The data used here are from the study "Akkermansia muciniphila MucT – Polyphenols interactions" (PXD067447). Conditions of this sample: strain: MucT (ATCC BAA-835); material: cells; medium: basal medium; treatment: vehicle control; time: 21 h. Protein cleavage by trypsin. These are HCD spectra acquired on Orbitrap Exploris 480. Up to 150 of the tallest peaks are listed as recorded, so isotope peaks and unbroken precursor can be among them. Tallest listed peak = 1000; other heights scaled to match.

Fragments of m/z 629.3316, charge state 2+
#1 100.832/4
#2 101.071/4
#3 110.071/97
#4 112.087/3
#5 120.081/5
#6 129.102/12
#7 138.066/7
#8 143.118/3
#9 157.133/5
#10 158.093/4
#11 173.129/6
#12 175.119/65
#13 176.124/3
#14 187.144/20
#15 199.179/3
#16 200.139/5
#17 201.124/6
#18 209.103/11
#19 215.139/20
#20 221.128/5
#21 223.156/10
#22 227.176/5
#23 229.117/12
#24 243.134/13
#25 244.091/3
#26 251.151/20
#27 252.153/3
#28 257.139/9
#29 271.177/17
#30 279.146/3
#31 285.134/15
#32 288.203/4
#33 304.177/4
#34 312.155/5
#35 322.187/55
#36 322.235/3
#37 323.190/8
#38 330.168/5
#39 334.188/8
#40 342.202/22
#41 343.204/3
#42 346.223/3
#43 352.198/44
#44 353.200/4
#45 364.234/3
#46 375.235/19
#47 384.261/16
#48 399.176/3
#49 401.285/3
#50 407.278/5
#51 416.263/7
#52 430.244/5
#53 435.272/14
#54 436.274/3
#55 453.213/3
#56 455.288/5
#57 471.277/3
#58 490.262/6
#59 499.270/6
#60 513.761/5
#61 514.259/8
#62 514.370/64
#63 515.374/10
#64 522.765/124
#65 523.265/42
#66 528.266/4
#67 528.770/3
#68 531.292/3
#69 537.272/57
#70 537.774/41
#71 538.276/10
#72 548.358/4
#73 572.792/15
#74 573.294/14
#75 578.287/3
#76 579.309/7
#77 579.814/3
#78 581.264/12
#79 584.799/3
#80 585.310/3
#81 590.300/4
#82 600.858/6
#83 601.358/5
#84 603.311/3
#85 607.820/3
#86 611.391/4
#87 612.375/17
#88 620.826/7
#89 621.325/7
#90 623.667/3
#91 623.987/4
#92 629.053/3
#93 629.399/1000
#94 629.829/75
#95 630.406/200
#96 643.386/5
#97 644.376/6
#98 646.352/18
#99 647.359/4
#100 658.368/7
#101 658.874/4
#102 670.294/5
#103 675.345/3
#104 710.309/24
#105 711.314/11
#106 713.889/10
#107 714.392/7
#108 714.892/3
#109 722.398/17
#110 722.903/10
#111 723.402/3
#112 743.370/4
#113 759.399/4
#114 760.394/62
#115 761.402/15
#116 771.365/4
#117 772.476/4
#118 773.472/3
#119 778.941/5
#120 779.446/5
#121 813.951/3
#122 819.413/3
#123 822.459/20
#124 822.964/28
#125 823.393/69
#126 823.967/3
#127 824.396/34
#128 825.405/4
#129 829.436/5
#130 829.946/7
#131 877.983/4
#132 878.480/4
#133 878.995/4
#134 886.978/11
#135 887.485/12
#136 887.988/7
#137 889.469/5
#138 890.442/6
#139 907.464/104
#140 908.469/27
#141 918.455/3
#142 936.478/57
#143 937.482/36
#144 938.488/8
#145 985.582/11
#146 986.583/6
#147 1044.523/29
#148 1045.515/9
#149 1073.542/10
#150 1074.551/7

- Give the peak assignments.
  175.119 -> y1+; 453.213 -> y3+; 581.264 -> y4+; 710.309 -> y5+; 823.393 -> y6+; 936.478 -> y7+; 1073.542 -> y8+; 537.272 -> y8++; 572.792 -> y9++; 322.187 -> b3+; 435.272 -> b4+; 548.358 -> b5+; 158.093 -> y1-NH3+; 528.266 -> y8-H2O++; 304.177 -> b3-H2O+; 157.133 -> a2+; 407.278 -> a4+; 620.826 -> p-NH3++; 364.234 -> internal HLL; 101.071 -> immonium Q; 110.071 -> immonium H; 112.087 -> immonium R-NH3; 176.124 -> y1+ M+1; 323.190 -> b3+ M+1; 436.274 -> b4+ M+1; 528.770 -> y8-H2O++ M+1; 537.774 -> y8++ M+1; 538.276 -> y8++ M+2; 573.294 -> y9++ M+1; 621.325 -> p-NH3++ M+1; 711.314 -> y5+ M+1; 824.396 -> y6+ M+1; 825.405 -> y6+ M+2; 937.482 -> y7+ M+1; 938.488 -> y7+ M+2; 1074.551 -> y8+ M+1

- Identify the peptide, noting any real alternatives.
  IAHLLEQYDR, 99%

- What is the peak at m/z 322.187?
  At m/z 322.187 the ion is b3+, which denotes the first 3 residues (IAH), charge 1+.